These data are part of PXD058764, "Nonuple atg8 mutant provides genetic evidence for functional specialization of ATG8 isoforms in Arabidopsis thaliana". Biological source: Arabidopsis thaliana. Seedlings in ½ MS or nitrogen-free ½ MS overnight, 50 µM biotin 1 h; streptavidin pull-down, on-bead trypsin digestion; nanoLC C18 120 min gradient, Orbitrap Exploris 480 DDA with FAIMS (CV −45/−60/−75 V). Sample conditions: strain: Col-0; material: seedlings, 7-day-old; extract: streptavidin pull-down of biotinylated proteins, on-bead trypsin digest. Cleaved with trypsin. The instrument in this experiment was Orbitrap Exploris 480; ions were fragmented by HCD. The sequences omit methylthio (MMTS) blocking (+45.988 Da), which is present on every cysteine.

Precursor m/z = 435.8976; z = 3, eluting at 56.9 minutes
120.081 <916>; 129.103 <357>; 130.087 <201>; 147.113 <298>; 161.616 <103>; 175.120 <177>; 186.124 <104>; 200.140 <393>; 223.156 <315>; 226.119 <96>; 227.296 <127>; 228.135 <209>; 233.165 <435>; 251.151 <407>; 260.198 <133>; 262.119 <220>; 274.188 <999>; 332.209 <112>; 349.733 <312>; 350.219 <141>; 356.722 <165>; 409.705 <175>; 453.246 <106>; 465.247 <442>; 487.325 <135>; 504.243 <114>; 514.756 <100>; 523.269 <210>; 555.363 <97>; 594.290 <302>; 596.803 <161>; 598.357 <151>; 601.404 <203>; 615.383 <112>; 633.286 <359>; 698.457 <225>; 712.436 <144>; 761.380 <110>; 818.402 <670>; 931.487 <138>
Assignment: LFNLGKEDDVR, 99%
Molecular formula: C57H92N16O19
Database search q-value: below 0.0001
Precursor neutral mass: 1304.671 Da
Explained peaks: 120.081 = imm F, 175.120 = y1, 186.124 = internal-GK, 200.140 = internal-NL-CO, 228.135 = internal-NL, 233.165 = a2, 262.119 = internal-FN, 274.188 = y2, 409.705 = y7 2+, 504.243 = y4, 514.756 = y9-NH3 2+, 523.269 = y9 2+, 596.803 = y10 2+, 633.286 = y5, 761.380 = y6, 818.402 = y7, 931.487 = y8